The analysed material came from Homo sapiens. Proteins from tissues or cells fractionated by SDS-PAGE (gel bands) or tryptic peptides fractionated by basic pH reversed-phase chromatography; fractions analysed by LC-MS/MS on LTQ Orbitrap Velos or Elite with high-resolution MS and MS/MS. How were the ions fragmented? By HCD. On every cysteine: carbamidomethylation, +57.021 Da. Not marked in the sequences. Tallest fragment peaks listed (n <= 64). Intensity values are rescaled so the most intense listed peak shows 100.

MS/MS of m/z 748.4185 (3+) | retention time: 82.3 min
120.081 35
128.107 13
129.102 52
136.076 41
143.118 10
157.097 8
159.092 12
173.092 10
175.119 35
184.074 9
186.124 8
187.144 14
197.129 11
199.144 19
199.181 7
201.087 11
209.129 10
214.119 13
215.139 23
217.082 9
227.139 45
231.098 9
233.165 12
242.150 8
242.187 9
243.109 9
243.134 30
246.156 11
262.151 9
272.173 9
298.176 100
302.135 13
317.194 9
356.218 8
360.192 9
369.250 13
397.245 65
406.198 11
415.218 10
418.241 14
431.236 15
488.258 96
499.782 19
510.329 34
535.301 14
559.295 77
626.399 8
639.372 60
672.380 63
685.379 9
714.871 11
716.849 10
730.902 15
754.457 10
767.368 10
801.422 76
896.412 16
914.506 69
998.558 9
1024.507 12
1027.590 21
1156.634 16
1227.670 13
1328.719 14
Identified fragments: 175.12 (y1); 246.16 (y2); 317.19 (y3); 431.24 (y4); 488.26 (y5); 559.30 (y6); 672.38 (y7); 801.42 (y8); 914.51 (y9); 1027.59 (y10); 1156.63 (y11); 1227.67 (y12); 1328.72 (y13); 227.14 (b2); 298.18 (b3); 397.25 (b4); 510.33 (b5); 639.37 (b6); 209.13 (b2-H2O); 998.56 (b9-H2O); 128.11 (a1); 199.14 (a2); 369.25 (a4); 173.09 (internal-TA); 187.14 (internal-LT-CO); 197.13 (internal-LT-H2O); 201.09 (internal-AE); 215.14 (internal-LT); 242.15 (internal-AAV); 243.11 (internal-AGN); 243.13 (internal-LE); 302.14 (internal-TAE); 356.22 (internal-EIL); 406.20 (internal-LEY); 415.22 (internal-LTAE); 136.08 (imm(Y))
Possible peptides:
1. (+42.01)-LAAVLEYLTAEILELAGNAAR | 99%
Formula: C101H167N25O32
Monoisotopic mass: 2242.2209 Da
Error: +5.7 ppm
Share of listed intensity explained: 75%
Backbone bonds with an ion: 18 of 20
Measured neutral mass: 2242.234 Da